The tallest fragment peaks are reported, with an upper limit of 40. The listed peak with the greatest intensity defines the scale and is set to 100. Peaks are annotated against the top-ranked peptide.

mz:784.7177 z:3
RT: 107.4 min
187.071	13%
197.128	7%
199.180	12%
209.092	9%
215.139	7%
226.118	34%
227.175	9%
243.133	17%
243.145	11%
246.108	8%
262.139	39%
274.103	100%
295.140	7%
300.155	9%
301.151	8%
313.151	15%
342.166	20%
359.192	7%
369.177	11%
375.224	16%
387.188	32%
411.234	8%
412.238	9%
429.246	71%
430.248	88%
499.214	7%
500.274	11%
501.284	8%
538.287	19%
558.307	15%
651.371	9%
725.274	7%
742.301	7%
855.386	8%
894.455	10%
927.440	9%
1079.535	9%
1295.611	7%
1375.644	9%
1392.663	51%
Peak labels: b3 at 274.10 | y12 at 1392.66 | y2 at 262.14 | b4 at 387.19 | y4 at 538.29 | int(EL) at 243.13 | y3 at 375.22 | int(GE) at 187.07 | int(LL-28) at 199.18 | b5 at 500.27 | int(NK) at 243.15 | b4-18 at 369.18 | y7 at 894.46 | int(LL) at 227.18 | y5 at 651.37 | y9 at 1079.54 | y12-17 at 1375.64 | int(GEL) at 300.16 | a3 at 246.11 | a4 at 359.19 | int(EL-28) at 215.14 | int(PTDNA) at 499.21 | y11 at 1295.61
Peptide: SGELLMSNKPTDNANELYIDK, probability 99%
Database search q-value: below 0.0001; Species: Chlorobaculum tepidum; Precursor neutral mass: 2351.131 Da; Order not shown by the fragments: S1-E3, M6-K9, T11-D12, N13-A14, N15-E16, D20-K21

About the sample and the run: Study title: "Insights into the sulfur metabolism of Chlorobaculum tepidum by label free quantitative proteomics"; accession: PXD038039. This one is from Chlorobaculum tepidum TLS. Peptides were produced with trypsin as the protease. Fragmented by HCD.